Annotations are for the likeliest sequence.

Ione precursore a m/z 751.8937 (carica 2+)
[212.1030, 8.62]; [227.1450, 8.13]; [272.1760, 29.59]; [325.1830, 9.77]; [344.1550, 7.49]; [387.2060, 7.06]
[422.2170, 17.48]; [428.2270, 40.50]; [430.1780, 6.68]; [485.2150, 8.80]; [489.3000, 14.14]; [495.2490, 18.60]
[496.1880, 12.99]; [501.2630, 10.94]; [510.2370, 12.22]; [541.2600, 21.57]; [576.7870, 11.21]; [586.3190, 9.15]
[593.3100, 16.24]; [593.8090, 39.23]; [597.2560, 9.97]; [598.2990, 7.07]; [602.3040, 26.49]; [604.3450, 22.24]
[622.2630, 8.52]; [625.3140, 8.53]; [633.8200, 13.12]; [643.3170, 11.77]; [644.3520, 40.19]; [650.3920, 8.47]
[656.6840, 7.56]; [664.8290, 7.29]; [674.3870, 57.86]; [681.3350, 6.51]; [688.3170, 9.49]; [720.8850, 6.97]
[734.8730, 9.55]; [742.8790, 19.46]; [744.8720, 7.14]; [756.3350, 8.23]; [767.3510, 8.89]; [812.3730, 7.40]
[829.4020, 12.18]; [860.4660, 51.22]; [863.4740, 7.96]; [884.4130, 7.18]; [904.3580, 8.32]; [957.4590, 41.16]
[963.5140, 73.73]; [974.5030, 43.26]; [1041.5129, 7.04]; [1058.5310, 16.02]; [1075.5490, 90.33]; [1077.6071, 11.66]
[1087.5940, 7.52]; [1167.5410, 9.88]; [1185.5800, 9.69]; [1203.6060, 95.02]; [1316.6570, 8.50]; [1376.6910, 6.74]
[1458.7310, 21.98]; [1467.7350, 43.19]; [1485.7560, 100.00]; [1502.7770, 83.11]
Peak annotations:
y10: 1203.6060
y9: 1075.5490
p: 1502.7770
y6: 674.3870
y7: 860.4660
y8: 974.5030
b3: 428.2270
a2: 272.1760
y10^2+: 602.3040
p-H2O^2+: 742.8790
y7-NH3^2+: 422.2170
y10-H2O^2+: 593.3100
y9-NH3: 1058.5310
y4: 489.3000
b6: 829.4020
b5: 643.3170
y5-NH3: 586.3190
b5-H2O: 625.3140
int. QTN: 344.1550
b6-NH3: 812.3730
First choice: WIQTNWANTQIK [99%]
PTMs: none
Mass error: +3.4 ppm
Share of listed intensity explained: 48%
Bond coverage: 6 of 11
Precursor neutral mass: 1501.773 Da

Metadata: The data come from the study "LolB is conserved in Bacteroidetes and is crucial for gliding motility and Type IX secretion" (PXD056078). The sample under study is from Flavobacterium johnsoniae. Proteins were digested with trypsin. MS used: timsTOF Pro.